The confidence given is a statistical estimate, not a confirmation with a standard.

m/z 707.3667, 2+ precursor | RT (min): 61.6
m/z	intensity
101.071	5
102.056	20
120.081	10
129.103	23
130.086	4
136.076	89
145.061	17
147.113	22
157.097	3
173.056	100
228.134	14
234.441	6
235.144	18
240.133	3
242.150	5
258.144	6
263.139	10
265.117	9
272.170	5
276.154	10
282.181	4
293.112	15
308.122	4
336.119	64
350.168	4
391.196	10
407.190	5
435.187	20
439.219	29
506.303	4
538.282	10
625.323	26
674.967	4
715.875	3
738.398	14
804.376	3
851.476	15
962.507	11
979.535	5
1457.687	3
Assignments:
y1 +K	147.11
y2 +E	276.15
y3 +Y	439.22
y4 +V	538.28
y5 +S	625.32
y6 +I	738.40
y7 +L	851.48
y8 +Q	979.54
b1 +(+43.01)-E	173.06
b2 +Y	336.12
b3 +V	435.19
y1-H2O	129.10
y1-NH3	130.09
y2-H2O	258.14
y8-NH3	962.51
a1	145.06
a2	308.12
a3	407.19
internal VQ	228.13
internal YV-CO	235.14
internal QL	242.15
internal YV	263.14
internal YE-CO	265.12
internal YE	293.11
internal SVY	350.17
internal YVQ	391.20
Imm-Q	101.07
Imm-E	102.06
Imm-Y	136.08
Peptide candidates:
1. (+43.01)-EYVQLISVYEK (high)
PTMs: carbamylation on the N-terminus
Formula: C65H100N14O21
Precursor error: +0.1 ppm
Bonds covered: 10 of 10
From protein: Olfactomedin-4 (OLFM4, Q6UX06)
Protein's organism: Homo sapiens

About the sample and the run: In terms of species, the sample is from Homo sapiens. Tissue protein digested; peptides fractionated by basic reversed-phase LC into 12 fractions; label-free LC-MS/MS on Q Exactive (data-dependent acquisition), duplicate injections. Sample details: material: lung tissue; clinical group: lung squamous cell carcinoma tumor; method: label-free LC-MS/MS, Q Exactive, basic reversed-phase fractionation; fraction: bRPLC fraction 06. Enzyme used for proteolysis: trypsin. The method of fragmentation was HCD.